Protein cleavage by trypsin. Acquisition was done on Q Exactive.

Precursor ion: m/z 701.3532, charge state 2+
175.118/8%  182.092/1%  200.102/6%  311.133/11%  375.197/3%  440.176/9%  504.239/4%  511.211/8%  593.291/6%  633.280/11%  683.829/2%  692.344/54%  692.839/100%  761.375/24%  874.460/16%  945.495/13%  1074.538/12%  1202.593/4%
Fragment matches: parent-NH3++ = 692.839 | parent-H2O++ = 692.344 | y(6) = 761.375 | y(7) = 874.460 | y(8) = 945.495 | y(9) = 1074.538 | y(5) = 633.280 | b(3)-NH3 = 311.133 | b(4)-NH3 = 440.176 | b(5)-NH3 = 511.211 | y(1) = 175.118 | b(2) = 200.102 | y(10)-NH3++ = 593.291 | y(10) = 1202.593 | y(4) = 504.239 | y(3) = 375.197 | b(2)-H2O = 182.092
Leading candidate: QAQEAIKEEAER
Probability correct: 0.99
Other possibilities: none
Elemental formula: C57H96N18O23
Precursor mass error: +1.6 ppm
Explained intensity: 99%
Bond coverage: 9 of 11
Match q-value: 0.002
Observed mass: 1400.692 Da